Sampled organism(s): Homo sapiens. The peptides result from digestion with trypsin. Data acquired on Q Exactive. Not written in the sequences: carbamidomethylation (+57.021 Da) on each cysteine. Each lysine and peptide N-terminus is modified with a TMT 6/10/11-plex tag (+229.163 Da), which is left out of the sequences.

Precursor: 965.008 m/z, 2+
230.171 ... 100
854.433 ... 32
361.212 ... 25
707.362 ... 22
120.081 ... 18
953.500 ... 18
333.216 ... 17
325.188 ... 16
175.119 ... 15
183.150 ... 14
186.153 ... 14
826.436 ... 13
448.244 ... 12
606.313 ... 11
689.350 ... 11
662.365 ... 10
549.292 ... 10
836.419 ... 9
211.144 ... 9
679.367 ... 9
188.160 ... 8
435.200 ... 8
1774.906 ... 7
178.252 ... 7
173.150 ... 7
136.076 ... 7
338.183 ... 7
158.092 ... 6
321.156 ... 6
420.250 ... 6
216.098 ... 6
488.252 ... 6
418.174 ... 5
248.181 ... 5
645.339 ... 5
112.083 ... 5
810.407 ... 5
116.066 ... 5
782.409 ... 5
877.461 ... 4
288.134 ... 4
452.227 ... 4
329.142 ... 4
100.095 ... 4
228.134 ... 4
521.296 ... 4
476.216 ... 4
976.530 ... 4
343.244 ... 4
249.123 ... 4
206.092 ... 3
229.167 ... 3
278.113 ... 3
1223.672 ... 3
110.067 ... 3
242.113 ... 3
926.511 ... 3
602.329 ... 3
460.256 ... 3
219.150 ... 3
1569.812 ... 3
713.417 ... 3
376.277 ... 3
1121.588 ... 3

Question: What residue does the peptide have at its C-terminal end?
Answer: Arginine, symbol R.

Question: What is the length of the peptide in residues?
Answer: 15 residues in total.

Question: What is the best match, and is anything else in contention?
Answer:
1. MSTGTFVVSQPLNYR, probability 99%

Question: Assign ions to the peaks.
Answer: 120.081 = F immonium | 136.076 = Y immonium | 158.092 = y(1)-NH3 | 175.119 = y(1) | 183.150 = int(PL-CO) | 211.144 = int(PL) | 216.098 = int(SQ) | 228.134 = int(LN) | 230.171 = whole tag | 249.123 = int(TF) | 278.113 = int(NY) | 321.156 = y(2)-NH3 | 325.188 = int(PLN) | 333.216 = a(1) | 338.183 = y(2) | 361.212 = b(1) | 420.250 = a(2) | 435.200 = y(3)-NH3 | 448.244 = b(2) | 452.227 = y(3) | 488.252 = int(PLNY) | 521.296 = a(3) | 549.292 = b(3) | 606.313 = b(4) | 645.339 = y(5)-NH3 | 662.365 = y(5) | 679.367 = a(5) | 689.350 = b(5)-H2O | 707.362 = b(5) | 826.436 = a(6) | 836.419 = b(6)-H2O | 854.433 = b(6) | 877.461 = y(7) | 953.500 = b(7) | 976.530 = y(8) | 1121.588 = b(9)-H2O

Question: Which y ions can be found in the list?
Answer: y1, y2, y3, y5, y7 and y8.